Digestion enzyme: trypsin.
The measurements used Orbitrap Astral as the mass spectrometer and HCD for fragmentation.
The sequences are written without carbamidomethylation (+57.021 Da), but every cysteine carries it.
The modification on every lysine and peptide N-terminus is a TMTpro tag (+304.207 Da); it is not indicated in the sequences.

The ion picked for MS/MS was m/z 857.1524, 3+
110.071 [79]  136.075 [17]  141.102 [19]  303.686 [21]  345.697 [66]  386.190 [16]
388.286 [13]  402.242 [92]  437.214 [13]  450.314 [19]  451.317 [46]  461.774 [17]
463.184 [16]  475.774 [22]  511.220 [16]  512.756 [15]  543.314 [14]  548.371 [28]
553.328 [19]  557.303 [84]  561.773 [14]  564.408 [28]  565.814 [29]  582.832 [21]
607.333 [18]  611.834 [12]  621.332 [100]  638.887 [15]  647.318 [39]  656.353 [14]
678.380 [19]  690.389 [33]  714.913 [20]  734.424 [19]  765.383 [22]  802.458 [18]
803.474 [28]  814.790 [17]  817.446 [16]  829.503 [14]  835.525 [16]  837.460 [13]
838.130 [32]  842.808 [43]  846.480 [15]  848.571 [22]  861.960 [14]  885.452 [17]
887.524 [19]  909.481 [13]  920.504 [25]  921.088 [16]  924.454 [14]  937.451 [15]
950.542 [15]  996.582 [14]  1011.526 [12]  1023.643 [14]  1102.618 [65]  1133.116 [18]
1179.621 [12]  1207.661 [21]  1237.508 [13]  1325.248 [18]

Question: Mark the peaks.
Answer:
451.317  y1
564.408  y2
887.524  y5
1102.618  y8
553.328  b2
690.389  b3
345.697  b3^2
803.474  b4
402.242  b4^2
950.542  b5
475.774  b5^2
557.303  b6^2
621.332  b7^2
734.424  b9^2
861.960  b13-NH3^2
437.214  int. GEHL
110.071  immonium H
136.075  immonium Y

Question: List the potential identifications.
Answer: TFHIFYQLLSGAGEHLK, high

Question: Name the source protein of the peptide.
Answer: Myosin-10 (MYH10, P35580), residues 280 to 296.